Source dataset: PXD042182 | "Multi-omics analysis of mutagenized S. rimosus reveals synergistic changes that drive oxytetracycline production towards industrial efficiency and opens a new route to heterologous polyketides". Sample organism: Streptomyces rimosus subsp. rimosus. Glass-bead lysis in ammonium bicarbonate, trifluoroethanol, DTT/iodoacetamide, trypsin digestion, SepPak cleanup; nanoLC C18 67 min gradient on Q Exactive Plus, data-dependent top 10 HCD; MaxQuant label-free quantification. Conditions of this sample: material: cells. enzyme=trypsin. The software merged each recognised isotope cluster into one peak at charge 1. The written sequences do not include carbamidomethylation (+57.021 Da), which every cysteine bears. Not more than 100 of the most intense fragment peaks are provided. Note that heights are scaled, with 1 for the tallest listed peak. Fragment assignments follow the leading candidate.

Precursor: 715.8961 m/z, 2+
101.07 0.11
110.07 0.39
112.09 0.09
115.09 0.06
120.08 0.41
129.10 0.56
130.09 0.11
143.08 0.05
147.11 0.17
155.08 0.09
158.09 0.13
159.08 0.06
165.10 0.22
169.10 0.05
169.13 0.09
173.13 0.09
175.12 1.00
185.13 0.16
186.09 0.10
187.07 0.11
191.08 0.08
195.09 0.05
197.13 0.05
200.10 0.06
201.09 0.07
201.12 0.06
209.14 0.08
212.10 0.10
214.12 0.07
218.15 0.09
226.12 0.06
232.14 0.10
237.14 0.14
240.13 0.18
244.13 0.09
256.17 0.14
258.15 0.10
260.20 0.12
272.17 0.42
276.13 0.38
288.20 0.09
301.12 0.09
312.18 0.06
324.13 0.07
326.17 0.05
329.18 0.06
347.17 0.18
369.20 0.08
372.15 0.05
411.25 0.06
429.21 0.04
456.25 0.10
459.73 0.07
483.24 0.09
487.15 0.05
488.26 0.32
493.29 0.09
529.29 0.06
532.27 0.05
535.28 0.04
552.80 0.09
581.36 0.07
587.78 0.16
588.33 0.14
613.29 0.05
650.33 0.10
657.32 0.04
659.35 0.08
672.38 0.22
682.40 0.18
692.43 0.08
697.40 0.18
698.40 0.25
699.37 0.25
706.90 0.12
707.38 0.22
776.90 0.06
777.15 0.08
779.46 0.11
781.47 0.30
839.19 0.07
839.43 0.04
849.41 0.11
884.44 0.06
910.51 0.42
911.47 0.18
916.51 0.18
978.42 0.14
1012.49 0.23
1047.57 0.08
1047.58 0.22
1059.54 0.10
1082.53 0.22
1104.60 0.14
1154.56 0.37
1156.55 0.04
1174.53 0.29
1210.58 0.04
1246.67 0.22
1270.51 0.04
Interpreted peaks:
ion	m/z
y1 +R	175.12
y2 +H	312.18
y3 +V	411.25
y5 +AV	581.36
y6 +T	682.40
y7 +V	781.47
y8 +E	910.51
y9 +H	1047.57
y10 +G	1104.60
y10^2	552.80
y11^2 +A	588.33
y12 +A	1246.67
y13^2 +A	659.35
b2 +LA	185.13
b3 +A	256.17
b7	650.33
y1-NH3	158.09
y4-NH3	493.29
prec-H2O^2	706.90
internal AAG	200.10
internal AAA	214.12
imm(H)	110.07
imm(R-NH3)	112.09
Putative peptide: LAAAGHEVTAVVHR
Assignment confidence: 99%
Modified residues: none | Molecular formula: C62H103N21O18 | Calculated monoisotopic mass: 1429.7790 Da | Precursor error: -0.9 ppm | Explained intensity: 30% | Source protein: Linear gramicidin synthase subunit D (lgrD11, A0ABY3ZEG0) | Observed mass: 1429.778 Da